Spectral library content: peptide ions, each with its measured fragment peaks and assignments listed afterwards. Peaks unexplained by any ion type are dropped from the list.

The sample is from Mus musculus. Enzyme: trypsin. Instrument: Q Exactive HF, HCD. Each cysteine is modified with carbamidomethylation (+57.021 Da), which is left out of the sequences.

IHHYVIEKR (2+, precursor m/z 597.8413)
84.08 16 imm K-NH3
86.10 4 imm L/I
110.07 44 imm H
158.09 4 y(1)-NH3
175.12 25 y(1)
223.16 19 a(2)
251.15 81 b(2)
273.14 11 int(HY-CO)
275.13 11 int(HH)
286.19 4 y(2)-NH3
301.13 19 int(HY)
303.21 38 y(2)
370.20 13 b(3)-H2O
388.21 23 b(3)
472.77 49 y(7)^2+
541.30 34 y(8)^2+
545.34 8 y(4)
644.41 31 y(5)
650.34 7 b(5)
807.47 79 y(6)
944.53 100 y(7)
Posterior probability: 0.99

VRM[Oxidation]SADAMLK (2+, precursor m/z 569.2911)
84.08 48 imm K-NH3
86.10 46 imm L/I
104.05 22 imm M
112.09 4 imm R-NH3
129.10 100 y(1)-H2O
129.11 6 imm R
130.09 33 y(1)-NH3
147.11 61 y(1)
242.19 7 y(2)-H2O
260.20 31 y(2)
374.18 5 b(7)^2+
391.24 6 y(3)
462.27 19 y(4)
490.24 4 b(4)
537.29 92 precursor-CH4SO^2+
612.31 21 b(6)-CH4SO
676.31 22 b(6)
683.35 13 b(7)-CH4SO
747.35 23 b(7)
814.39 31 b(8)-CH4SO
850.39 7 a(8)
878.39 33 b(8)
927.47 17 b(9)-CH4SO
991.46 9 b(9)
Posterior probability: 0.99